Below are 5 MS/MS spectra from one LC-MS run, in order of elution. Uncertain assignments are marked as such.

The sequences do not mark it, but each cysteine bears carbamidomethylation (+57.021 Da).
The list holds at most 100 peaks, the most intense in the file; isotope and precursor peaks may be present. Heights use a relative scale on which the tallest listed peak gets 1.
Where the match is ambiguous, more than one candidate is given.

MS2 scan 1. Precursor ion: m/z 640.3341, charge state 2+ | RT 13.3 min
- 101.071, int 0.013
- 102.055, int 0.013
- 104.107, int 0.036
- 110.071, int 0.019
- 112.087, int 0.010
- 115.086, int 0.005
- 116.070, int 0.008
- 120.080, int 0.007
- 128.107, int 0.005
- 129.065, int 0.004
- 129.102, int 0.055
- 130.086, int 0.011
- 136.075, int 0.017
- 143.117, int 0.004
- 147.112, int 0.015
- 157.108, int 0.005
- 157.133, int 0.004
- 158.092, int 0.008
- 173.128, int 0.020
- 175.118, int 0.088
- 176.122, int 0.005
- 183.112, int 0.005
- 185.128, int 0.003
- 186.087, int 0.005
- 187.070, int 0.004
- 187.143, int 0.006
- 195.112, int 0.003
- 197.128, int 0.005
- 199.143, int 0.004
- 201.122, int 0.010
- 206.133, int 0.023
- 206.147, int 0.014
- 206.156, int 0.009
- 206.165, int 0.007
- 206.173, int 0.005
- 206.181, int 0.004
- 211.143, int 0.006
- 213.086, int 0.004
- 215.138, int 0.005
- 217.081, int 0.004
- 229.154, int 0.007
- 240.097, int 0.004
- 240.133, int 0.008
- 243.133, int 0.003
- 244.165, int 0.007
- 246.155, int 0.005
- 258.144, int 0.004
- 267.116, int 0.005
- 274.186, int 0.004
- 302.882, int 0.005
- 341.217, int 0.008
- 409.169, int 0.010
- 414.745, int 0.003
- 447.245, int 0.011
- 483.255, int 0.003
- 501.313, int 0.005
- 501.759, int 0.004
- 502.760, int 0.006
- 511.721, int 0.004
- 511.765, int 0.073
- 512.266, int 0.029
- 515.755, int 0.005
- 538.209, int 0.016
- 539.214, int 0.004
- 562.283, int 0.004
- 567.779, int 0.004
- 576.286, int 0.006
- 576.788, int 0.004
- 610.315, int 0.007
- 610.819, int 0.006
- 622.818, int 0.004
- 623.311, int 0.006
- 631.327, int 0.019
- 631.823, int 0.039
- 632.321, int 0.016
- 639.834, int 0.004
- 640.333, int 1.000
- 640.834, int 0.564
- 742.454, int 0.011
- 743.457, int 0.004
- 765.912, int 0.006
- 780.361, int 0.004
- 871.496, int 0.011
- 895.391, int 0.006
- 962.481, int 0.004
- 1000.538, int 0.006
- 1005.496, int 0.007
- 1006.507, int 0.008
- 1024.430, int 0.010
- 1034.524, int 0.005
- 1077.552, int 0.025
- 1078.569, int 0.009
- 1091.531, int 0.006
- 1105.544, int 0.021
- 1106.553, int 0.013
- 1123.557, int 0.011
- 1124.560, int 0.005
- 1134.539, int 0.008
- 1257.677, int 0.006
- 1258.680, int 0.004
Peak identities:
y1 175.118
y2 246.155
y5 501.313
y7 742.454
y8 871.496
y9 1000.538
y10^2 576.286
b3 409.169
b4 538.209
b10 1105.544
y1-H2O 157.108
y1-NH3 158.092
y10-NH3 1134.539
a10 1077.552
p-H2O^2 631.327
p-NH3^2 631.823
p^2 640.333
Imm-Q 101.071
Imm-E 102.055
Imm-R-NH3 112.087
y1 M+1 176.122
b4 M+1 539.214
y10^2 M+1 576.788
p-NH3^2 M+1 632.321
p^2 M+1 640.834
y7 M+1 743.457
b10 M+1 1106.553
Peptide matches:
- KEEELQAALAR plus a sodium ion in place of a proton (+21.982 Da), site not determined, probability 0.90

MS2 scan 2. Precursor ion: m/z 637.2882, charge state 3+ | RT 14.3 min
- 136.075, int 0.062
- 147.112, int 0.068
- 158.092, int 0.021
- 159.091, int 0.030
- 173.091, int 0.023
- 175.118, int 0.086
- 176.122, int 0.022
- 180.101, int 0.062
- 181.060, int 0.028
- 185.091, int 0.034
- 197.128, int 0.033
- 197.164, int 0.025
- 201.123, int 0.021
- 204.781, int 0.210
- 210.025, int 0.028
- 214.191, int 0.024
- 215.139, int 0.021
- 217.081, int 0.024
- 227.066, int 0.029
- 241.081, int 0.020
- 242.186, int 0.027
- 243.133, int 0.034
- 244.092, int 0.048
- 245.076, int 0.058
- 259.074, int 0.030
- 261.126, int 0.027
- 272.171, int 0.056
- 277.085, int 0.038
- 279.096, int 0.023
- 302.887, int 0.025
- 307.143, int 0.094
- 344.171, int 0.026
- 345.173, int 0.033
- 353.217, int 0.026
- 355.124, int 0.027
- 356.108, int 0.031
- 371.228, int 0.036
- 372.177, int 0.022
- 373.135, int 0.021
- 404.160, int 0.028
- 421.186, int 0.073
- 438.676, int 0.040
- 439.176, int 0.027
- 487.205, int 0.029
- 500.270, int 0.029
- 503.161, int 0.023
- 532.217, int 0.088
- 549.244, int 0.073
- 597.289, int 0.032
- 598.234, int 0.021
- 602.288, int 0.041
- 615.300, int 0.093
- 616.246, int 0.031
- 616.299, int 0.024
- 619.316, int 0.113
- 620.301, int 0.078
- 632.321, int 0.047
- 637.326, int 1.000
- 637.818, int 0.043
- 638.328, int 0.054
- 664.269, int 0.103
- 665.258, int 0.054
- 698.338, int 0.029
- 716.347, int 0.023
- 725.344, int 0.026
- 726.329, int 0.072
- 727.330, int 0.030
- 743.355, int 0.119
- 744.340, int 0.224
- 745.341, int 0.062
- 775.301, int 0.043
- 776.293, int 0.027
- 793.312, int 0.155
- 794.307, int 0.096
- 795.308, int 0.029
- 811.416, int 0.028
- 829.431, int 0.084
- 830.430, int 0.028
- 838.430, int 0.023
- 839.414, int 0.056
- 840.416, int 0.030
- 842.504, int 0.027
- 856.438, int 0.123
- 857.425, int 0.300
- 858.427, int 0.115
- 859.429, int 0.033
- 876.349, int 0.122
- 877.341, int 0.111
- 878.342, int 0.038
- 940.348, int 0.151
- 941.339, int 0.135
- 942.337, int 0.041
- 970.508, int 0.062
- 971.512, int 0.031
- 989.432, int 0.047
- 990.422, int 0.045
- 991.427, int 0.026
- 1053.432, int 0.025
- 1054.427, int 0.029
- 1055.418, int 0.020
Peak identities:
y1 147.112
y2 307.143
y3 421.186
y4 549.244
y5 664.269
y6 793.312
y7 940.348
y8 1053.432
b2 242.186
b3 371.228
b4 500.270
b5 615.300
b6 744.340
b7 857.425
b8 970.508
y3-NH3 404.160
y4-NH3 532.217
y6-H2O 775.301
y6-NH3 776.293
y7-CH4SO 876.349
y8-CH4SO 989.432
b3-H2O 353.217
b5-H2O 597.289
b6-H2O 726.329
b7-H2O 839.414
a2 214.191
a6 716.347
a7 829.431
internal-EDQ-H2O 355.124
internal-LEE 372.177
internal-EDQ 373.135
internal-LEED 487.205
internal-EEDQ[+0.9840] 503.161
b5 M+1 616.299
b6-H2O M+1 727.330
b6 M+1 745.341
a7 M+1 830.430
b7-H2O M+1 840.416
b7 M+1 858.427
b7 M+2 859.429
b8 M+1 971.512
y8 M+1 1054.427
Peptide matches:
- KLEEDQ[+0.9840]IIM[+15.9949]EDQNCK, probability 0.45
- KLEEDQIIM[+15.9949]EDQNCK at M+1, probability 0.20
- none of these, probability 0.35

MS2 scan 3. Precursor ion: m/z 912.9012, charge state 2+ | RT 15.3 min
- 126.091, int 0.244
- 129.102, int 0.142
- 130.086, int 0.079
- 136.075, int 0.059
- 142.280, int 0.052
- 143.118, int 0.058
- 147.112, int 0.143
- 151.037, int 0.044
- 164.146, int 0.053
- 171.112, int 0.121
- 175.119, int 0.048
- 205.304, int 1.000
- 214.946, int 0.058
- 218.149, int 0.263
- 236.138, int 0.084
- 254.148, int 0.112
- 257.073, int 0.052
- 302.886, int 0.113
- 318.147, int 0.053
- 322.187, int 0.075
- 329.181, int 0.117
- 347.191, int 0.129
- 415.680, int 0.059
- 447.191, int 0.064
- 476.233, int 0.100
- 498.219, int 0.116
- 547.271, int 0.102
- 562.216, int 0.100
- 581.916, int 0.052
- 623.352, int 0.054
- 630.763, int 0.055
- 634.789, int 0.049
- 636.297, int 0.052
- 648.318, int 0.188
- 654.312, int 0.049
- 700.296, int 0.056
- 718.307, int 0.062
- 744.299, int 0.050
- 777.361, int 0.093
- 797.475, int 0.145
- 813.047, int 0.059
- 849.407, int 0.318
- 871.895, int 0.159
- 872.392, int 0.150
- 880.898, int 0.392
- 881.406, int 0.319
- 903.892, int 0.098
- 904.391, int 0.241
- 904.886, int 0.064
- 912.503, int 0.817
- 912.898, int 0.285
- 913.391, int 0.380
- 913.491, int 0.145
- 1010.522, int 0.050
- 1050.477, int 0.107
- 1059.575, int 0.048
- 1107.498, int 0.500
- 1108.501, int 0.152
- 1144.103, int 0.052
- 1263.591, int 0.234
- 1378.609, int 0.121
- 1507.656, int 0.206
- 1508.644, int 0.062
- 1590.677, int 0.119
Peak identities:
y1 147.112
y2 218.149
y3 347.191
y4 476.233
y5 547.271
y6 648.318
y7 777.361
y9 1050.477
y10 1107.498
y12 1263.591
y13 1378.609
y14 1507.656
b1 171.112
b2 318.147
b3 447.191
b4 562.216
b6 718.307
y1-H2O 129.102
y1-NH3 130.086
y3-H2O 329.181
b2-CH4SO 254.148
b4-CH4SO 498.219
b6-CH4SO 654.312
b6-H2O 700.296
b11-H2O^2 630.763
a1 143.118
p-CH4SO^2 880.898
p-H2O^2 903.892
p-NH3^2 904.391
p^2 912.898
p-CH4SO^2 M+1 881.406
p-NH3^2 M+1 904.886
y10 M+1 1108.501
Peptide matches:
- [+42.0106]-KM[+15.9949]EDGVGCLETAEEAK, probability 0.85
- none of these, probability 0.15

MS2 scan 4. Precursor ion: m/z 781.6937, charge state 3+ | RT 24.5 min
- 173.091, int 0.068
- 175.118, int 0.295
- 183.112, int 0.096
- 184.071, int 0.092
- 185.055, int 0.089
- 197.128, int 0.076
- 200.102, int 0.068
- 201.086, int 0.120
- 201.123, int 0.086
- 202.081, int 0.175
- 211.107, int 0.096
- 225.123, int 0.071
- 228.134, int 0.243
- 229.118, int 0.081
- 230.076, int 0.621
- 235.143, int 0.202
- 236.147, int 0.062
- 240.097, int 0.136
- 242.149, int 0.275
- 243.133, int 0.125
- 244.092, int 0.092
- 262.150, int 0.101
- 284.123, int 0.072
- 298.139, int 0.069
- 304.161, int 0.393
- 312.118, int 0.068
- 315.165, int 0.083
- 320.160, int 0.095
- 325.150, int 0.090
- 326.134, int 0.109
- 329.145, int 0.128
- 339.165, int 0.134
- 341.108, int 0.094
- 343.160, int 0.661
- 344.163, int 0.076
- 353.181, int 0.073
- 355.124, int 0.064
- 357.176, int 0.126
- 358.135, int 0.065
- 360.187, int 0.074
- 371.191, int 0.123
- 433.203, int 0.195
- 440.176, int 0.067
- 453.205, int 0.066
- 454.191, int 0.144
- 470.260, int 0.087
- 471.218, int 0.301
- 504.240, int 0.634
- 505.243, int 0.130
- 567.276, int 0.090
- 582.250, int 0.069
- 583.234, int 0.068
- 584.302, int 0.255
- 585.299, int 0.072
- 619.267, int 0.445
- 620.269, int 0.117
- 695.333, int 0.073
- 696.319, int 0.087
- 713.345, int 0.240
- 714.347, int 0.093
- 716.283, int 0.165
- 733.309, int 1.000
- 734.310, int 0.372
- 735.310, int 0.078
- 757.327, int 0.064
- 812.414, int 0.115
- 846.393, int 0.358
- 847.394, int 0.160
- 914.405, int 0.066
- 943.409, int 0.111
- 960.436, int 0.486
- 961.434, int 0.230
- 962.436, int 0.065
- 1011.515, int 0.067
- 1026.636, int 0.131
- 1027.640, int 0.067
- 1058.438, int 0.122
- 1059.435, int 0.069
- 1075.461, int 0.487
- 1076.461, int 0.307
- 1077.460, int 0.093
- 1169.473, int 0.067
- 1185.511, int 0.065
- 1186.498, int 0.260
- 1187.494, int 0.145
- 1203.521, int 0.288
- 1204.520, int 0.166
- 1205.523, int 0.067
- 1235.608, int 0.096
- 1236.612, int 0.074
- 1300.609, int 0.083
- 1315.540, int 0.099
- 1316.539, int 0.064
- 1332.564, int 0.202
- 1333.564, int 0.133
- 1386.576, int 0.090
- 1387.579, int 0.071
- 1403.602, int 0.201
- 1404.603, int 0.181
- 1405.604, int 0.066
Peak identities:
y1 175.118
y2 304.161
y3 433.203
y4 504.240
y5 619.267
y6 733.309
y7 846.393
y8 960.436
y9 1075.461
y10 1203.521
y11 1332.564
y12 1403.602
b2 230.076
b3 343.160
b4 471.218
b5 584.302
b6 713.345
b7 812.414
b9 1011.515
y6-NH3 716.283
y8-NH3 943.409
y9-NH3 1058.438
y10-H2O 1185.511
y10-NH3 1186.498
y11-NH3 1315.540
y12-NH3 1386.576
y13-H2O^2 757.327
b3-H2O 325.150
b3-NH3 326.134
b4-H2O 453.205
b4-NH3 454.191
b5-NH3 567.276
b6-H2O 695.333
b6-NH3 696.319
a2 202.081
a3 315.165
internal-AE-CO 173.091
internal-QA 200.102
internal-AE 201.086
internal-DL-CO 201.123
internal-VQ 228.134
internal-DL 229.118
internal-LQ 242.149
internal-LQ[+0.9840] 243.133
internal-QD 244.092
internal-QAE 329.145
internal-DLQ 357.176
internal-QDN 358.135
internal-QLQ[+0.9840] 371.191
internal-DLQL 470.260
b3 M+1 344.163
y4 M+1 505.243
y5 M+1 620.269
b6 M+1 714.347
y6 M+1 734.310
y6 M+2 735.310
y7 M+1 847.394
y8 M+1 961.434
y8 M+2 962.436
y9-NH3 M+1 1059.435
y9 M+1 1076.461
y9 M+2 1077.460
y10-NH3 M+1 1187.494
y10 M+1 1204.520
y10 M+2 1205.523
y11-NH3 M+1 1316.539
y11 M+1 1333.564
y12-NH3 M+1 1387.579
y12 M+1 1404.603
y12 M+2 1405.604
Peptide matches:
- NDLQLQ[+0.9840]VQAEQDNLNDAEER, probability 0.99

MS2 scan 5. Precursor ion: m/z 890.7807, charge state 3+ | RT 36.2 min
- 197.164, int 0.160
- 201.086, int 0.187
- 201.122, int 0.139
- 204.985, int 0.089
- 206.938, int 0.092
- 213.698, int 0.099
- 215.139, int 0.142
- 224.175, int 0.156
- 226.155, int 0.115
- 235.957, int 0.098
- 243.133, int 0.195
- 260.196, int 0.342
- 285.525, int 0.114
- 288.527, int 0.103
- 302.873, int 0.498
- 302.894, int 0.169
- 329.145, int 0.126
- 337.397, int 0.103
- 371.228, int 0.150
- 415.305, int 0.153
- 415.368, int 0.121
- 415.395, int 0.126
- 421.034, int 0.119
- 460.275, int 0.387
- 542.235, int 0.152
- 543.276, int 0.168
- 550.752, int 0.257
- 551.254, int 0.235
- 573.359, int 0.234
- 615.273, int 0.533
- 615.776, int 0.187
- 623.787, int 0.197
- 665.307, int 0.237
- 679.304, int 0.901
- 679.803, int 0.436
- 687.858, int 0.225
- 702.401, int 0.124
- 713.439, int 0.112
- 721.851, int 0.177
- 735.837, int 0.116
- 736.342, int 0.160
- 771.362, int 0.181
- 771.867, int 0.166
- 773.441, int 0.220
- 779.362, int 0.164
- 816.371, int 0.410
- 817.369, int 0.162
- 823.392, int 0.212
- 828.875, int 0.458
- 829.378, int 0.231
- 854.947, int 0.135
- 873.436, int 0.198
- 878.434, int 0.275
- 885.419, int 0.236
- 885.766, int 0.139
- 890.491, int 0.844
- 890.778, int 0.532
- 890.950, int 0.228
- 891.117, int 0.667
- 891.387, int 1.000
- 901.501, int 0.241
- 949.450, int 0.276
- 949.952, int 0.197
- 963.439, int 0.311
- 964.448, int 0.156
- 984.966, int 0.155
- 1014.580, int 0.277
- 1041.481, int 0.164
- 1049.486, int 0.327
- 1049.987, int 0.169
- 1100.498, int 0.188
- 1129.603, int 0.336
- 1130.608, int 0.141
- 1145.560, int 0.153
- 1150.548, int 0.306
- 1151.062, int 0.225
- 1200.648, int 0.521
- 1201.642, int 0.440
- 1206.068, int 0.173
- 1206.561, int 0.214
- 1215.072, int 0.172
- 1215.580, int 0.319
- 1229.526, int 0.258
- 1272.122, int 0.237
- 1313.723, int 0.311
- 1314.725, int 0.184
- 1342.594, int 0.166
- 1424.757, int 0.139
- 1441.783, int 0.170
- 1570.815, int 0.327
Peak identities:
y2 260.196
y4 460.275
y5 573.359
y6 702.401
y7 773.441
y8 901.501
y9 1014.580
y10 1129.603
y11 1200.648
y12 1313.723
y13 1441.783
y14 1570.815
y21^2 1150.548
y22^2 1215.072
b3 371.228
b5 543.276
b8 816.371
b9 963.439
b10 1100.498
b10^2 550.752
b11^2 615.273
b12^2 679.304
b13^2 735.837
b14^2 771.362
b15^2 828.875
b16^2 885.419
b17^2 949.450
b18^2 984.966
b19^2 1049.486
b22^2 1206.068
y13-NH3 1424.757
b2-H2O 224.175
b10-NH3^2 542.235
p^3 890.778
internal-AQ[+0.9840] 201.086
internal-LE-CO 215.139
internal-LE 243.133
internal-QAQ[+0.9840] 329.145
b10^2 M+1 551.254
b11^2 M+1 615.776
b12^2 M+1 679.803
b13^2 M+1 736.342
b14^2 M+1 771.867
b8 M+1 817.369
b15^2 M+1 829.378
p^3 M+1 891.117
b17^2 M+1 949.952
b9 M+1 964.448
b19^2 M+1 1049.987
y10 M+1 1130.608
y11 M+1 1201.642
b22^2 M+1 1206.561
y22^2 M+1 1215.580
y12 M+1 1314.725
Peptide matches:
- KLEGDASDFHEQIADLQAQ[+0.9840]IAELK, probability 0.99

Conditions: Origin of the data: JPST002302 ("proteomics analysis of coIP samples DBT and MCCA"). In terms of species, the sample is from Mus musculus. Heart lysates in RIPA buffer immunoprecipitated with anti-DBT, anti-MCCA or IgG on protein G beads; tryptic peptides analysed label-free by nanoLC C18 on Q Exactive HF, positive ESI, data-dependent acquisition. Conditions of this sample: genotype: wild type; treatment: anti-MCCA antibody pull-down. Protein digestion was performed with trypsin. Peptides were fragmented with HCD.